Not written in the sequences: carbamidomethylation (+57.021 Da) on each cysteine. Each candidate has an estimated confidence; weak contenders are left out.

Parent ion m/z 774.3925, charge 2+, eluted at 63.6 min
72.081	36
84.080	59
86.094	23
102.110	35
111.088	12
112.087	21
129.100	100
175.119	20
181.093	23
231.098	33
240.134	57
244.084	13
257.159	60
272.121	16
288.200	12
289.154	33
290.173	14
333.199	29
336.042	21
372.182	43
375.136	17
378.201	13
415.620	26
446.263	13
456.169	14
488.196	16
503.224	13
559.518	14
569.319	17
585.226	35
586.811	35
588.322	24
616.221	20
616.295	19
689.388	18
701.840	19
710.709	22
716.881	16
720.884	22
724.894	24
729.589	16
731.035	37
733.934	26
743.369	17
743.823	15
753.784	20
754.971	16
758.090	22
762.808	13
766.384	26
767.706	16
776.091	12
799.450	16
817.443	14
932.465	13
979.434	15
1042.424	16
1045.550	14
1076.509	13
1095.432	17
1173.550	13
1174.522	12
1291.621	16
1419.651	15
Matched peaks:
ion	m/z
y1	175.119
y2	288.200
y7	817.443
y8	932.465
y9	1045.550
y11	1291.621
y12	1419.651
b2	257.159
b3	372.182
b4	503.224
b10	1173.550
y12-17^2	701.840
b2-17	240.134
imm. K-17	84.080
imm. L/I	86.094
imm. R-17	112.087
Peptide call: KQDMLDEEIASIR (very strong)
Chemical formula: C64H110N18O24S | Theoretical neutral mass: 1546.7661 Da | Explained intensity: 28% | Bond coverage: 9 of 12 | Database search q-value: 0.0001 | From protein: Prefoldin subunit alpha (pfdA, I3R0W2) | Residues: 100-112 | Precursor neutral mass: 1546.770 Da | Residues the ladder does not order: E7-A10

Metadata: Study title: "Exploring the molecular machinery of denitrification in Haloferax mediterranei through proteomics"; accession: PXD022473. Taxonomy: Haloferax mediterranei ATCC 33500. Sample details: strain: R-4 (ATCC 33500); material: membrane fraction (detergent micelles); genotype: wild type; treatment: anaerobic with 50 mM nitrate (denitrifying); time: 6 days anaerobic incubation; medium: 20% salt water with 0.5% yeast extract; extract: Triton X-100 solubilised membrane proteins; method: reversed-phase peptide LC, positive ESI QTOF, Auto MS/MS. Enzyme: trypsin. Fragmented using CID.